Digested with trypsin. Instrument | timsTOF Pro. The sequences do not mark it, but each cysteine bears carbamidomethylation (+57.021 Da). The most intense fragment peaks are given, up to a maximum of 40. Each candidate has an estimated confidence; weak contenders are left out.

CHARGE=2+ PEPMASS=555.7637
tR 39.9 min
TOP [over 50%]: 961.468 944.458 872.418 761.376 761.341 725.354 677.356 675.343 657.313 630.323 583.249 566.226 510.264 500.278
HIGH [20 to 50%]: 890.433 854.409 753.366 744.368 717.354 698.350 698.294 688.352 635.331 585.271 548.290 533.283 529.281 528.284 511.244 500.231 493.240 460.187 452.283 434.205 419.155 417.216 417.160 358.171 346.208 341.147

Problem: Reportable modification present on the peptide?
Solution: None to report.

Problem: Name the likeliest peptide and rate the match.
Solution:
* GQATGLFSQAM (98%)

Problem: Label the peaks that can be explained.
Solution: 341.147 = b4-NH3; 358.171 = b4; 419.155 = y4-NH3; 434.205 = FSQA internal; 500.278 = a6; 510.264 = b6-H2O; 511.244 = b6-NH3; 528.284 = b6; 566.226 = y5-NH3; 583.249 = y5; 675.343 = b7; 744.368 = b8-H2O; 753.366 = y7; 854.409 = y8; 872.418 = b9-H2O; 890.433 = b9; 944.458 = b10-NH3; 961.468 = b10

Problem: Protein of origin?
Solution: 4-hydroxyphenylpyruvate dioxygenase (CCNA_02616, A0A0H3CB33), residues 197 to 207.